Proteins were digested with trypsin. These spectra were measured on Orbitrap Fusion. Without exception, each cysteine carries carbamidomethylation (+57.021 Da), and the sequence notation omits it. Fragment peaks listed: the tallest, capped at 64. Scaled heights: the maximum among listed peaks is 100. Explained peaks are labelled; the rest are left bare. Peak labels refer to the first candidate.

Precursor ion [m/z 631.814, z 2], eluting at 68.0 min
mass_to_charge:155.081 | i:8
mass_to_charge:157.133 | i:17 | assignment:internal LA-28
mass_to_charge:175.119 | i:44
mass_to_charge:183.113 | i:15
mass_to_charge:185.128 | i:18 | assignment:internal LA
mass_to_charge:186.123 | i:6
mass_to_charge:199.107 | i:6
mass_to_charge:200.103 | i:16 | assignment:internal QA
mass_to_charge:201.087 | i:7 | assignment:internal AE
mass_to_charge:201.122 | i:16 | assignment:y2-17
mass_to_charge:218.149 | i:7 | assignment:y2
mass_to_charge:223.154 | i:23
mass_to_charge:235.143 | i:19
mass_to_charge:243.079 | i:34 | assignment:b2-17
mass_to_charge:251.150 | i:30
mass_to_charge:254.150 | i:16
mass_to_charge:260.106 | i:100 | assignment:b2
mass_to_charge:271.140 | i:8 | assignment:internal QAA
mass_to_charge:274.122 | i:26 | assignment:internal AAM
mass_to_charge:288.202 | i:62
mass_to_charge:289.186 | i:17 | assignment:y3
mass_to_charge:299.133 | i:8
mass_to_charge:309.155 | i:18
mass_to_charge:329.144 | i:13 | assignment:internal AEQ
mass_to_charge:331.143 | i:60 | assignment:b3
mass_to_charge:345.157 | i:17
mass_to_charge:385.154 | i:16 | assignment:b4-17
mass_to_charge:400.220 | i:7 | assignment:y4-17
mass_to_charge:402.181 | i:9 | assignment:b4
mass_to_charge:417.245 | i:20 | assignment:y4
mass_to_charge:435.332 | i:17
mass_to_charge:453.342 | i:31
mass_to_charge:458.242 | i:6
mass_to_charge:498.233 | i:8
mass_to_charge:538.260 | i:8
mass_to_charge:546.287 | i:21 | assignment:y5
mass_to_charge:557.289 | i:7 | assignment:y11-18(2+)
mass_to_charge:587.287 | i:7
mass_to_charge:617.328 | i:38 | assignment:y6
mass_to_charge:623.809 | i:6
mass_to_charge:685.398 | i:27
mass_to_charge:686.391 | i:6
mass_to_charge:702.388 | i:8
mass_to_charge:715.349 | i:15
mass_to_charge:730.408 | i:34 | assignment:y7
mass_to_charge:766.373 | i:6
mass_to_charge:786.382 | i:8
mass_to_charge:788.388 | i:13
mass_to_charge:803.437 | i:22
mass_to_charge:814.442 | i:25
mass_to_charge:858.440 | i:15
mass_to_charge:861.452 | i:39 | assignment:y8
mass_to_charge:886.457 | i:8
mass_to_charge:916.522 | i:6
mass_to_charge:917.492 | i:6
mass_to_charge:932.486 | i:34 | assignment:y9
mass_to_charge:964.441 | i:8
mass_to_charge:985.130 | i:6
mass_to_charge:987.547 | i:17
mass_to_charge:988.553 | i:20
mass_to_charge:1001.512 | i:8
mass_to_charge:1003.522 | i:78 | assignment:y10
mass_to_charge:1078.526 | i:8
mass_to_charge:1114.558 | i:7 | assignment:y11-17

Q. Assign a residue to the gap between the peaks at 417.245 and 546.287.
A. With a residue mass of 129.043, glutamate (E) matches the gap of 129.042.

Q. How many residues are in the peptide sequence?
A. Number of residues: 12.

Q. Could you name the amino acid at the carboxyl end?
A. K, that is, lysine.

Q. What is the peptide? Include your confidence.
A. MQAAMLAEQAAK
Posterior probability: 0.99

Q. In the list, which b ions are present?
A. b2, b3 and b4.

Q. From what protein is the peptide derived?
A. Branched-chain amino acid ABC transporter, periplasmic substrate-binding protein (SPO0825, Q5LV77, Ruegeria pomeroyi), residues 184 to 195.